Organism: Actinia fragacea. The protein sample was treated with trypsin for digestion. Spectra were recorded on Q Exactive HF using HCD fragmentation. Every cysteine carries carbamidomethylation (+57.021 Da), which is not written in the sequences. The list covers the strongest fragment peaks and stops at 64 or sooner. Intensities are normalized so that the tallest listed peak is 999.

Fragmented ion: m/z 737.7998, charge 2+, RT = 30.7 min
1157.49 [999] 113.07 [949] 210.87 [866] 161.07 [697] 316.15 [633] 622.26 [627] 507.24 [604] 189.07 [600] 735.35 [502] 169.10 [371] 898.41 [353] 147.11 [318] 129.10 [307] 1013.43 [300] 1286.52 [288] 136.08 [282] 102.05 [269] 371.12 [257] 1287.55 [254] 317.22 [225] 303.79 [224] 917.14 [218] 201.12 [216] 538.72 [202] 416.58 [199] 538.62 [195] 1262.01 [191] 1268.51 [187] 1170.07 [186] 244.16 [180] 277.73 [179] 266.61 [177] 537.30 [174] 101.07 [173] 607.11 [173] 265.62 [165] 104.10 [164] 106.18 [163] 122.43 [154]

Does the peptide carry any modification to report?
Modifications to report: none.

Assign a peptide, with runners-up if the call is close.
GMEGSDYLDGSESK - 99%

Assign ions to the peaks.
147.11 y1 | 507.24 y5 | 622.26 y6 | 735.35 y7 | 898.41 y8 | 1013.43 y9 | 1157.49 y11 | 1286.52 y12 | 189.07 b2 | 129.10 y1-18 | 1268.51 y12-18 | 161.07 a2 | 102.05 E immonium | 136.08 Y immonium